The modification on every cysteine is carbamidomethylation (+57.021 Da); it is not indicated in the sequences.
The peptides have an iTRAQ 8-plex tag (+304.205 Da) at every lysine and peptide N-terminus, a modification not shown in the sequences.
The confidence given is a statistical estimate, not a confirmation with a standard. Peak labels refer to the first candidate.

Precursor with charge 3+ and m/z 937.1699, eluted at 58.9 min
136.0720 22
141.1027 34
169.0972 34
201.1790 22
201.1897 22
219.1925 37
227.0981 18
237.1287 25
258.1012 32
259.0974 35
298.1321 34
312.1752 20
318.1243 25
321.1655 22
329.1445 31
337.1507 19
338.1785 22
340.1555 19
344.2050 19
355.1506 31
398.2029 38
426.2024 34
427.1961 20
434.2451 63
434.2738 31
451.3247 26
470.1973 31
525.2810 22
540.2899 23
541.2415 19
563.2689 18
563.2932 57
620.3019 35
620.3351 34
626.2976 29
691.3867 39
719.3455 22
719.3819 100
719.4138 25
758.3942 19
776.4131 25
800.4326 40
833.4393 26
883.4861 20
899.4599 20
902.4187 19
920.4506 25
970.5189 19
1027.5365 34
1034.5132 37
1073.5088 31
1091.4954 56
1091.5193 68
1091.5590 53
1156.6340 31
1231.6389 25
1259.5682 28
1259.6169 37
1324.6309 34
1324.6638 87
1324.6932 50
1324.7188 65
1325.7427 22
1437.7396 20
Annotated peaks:
- 338.18: y2
- 800.43: y6
- 970.52: y8
- 1324.69: y12
- 563.29: b2
- 719.38: b4
- 776.41: b5
- 833.44: b6
- 920.45: b7
- 1034.51: b9
- 1091.52: b10
- 1259.62: b12
- 758.39: b5-H2O
- 1073.51: b10-H2O
- 691.39: a4
- 329.14: int. AEGA
ID: EEGVGGSGGGPALLPAEGAVFLTTYR
Estimated probability: 0.90
Close rivals: none found
Mods: only the fixed ones | Explained intensity: 30% | Bond coverage: 12 of 25 | Measured neutral mass: 2808.488 Da

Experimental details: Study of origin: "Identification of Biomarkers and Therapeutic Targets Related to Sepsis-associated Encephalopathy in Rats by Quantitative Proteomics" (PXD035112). Sample species: Rattus norvegicus. Experimental condition: strain: Sprague-Dawley; material: whole brain tissue; time: 24 h after surgery; mixed groups: cecal ligation and puncture sepsis and sham surgery. Digestion enzyme: trypsin. Instrument | TripleTOF 5600.